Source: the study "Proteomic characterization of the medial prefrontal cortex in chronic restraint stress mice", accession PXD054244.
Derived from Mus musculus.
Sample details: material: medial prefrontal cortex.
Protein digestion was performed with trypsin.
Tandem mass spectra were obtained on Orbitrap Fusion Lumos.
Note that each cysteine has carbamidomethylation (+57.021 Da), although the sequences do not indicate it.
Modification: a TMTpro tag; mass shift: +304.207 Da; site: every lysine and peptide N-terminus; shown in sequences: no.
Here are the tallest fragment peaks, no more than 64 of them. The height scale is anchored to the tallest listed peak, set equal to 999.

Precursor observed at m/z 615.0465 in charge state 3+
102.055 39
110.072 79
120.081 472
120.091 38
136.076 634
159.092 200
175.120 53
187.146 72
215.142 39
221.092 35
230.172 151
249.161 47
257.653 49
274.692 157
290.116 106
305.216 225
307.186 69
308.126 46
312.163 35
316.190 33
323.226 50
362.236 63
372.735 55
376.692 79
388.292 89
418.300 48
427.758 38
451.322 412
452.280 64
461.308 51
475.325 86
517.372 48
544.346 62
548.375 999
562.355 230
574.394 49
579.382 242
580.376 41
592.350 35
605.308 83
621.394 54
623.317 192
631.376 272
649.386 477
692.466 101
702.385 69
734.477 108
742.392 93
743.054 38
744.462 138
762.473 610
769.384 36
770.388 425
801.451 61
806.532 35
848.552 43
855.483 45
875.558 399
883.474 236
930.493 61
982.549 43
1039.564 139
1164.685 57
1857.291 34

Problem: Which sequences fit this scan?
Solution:
1. GLSSLLYGSIPK, 0.99

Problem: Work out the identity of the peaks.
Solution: 451.322 y_1 | 548.375 y_2 | 274.692 y_2^2 | 362.236 b_1 | 475.325 b_2 | 562.355 b_3 | 649.386 b_4 | 762.473 b_5 | 875.558 b_6 | 544.346 b_3-18 | 631.376 b_4-18 | 744.462 b_5-18 | 621.394 a_4 | 734.477 a_5 | 221.092 int YG | 290.116 int YGS-18 | 308.126 int YGS | 136.076 imm(Y) | 305.216 intact tag

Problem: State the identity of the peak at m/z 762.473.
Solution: m/z 762.473 is identified as b_5, representing the first 5 residues (GLSSL), charge 1+.